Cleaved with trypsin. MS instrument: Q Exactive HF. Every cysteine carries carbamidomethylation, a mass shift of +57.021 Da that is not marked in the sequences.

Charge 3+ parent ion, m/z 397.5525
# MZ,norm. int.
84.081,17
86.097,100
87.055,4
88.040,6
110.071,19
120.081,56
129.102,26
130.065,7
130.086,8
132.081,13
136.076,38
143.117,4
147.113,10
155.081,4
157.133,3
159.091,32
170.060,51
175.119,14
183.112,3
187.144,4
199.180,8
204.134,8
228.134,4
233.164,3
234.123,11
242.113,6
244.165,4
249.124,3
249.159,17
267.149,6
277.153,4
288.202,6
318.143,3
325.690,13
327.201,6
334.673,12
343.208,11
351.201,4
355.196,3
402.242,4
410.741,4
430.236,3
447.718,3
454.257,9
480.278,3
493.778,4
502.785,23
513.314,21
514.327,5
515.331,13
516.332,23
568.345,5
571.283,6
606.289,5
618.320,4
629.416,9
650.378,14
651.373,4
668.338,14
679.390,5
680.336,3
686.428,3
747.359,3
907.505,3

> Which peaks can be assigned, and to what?
L/I immonium at 86.097; W immonium at 159.091; y10++ at 502.785; y5+ at 513.314; H immonium at 110.071; y6+ at 650.378; y1+ at 175.119; y6++ at 325.690; y3+ at 343.208; y9++ at 454.257; int PSG at 242.113; y10-H2O++ at 493.778; y8++ at 410.741; int PSGI at 355.196; y9+ at 907.505

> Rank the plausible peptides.
- WPSGIHGLPAR, firm

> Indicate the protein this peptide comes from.
Fatty acid synthase (100121447, A0A7M7GC03), residues 66 to 76.